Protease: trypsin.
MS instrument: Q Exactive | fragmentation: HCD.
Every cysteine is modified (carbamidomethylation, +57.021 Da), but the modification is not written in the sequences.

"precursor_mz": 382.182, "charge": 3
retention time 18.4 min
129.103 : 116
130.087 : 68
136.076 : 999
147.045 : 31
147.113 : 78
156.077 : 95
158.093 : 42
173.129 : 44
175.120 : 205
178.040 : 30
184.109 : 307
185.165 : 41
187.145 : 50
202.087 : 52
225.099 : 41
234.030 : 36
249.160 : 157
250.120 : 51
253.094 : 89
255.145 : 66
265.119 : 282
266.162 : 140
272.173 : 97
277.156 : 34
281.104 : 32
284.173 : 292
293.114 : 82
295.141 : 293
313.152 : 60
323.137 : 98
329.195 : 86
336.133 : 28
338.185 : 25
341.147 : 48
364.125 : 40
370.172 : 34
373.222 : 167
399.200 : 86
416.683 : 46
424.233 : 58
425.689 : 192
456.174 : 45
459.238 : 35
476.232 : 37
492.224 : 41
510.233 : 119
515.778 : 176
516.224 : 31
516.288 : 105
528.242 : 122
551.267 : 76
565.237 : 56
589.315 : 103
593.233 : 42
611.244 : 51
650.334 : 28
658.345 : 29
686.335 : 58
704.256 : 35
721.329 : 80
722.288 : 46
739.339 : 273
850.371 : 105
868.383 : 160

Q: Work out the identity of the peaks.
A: {"136.08": "immonium Y", "158.09": "y1-NH3", "175.12": "y1", "249.16": "a2", "277.16": "b2", "338.19": "y2", "370.17": "y5++", "425.69": "y6-H2O++", "516.22": "y7++", "721.33": "y5-H2O", "739.34": "y5", "850.37": "y6-H2O", "868.38": "y6"}

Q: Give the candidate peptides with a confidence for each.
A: LYER[Deamidated]EDYR (85%)

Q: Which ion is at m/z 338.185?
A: Peak m/z 338.185 -> y2: the last 2 residues (YR), charge 1+.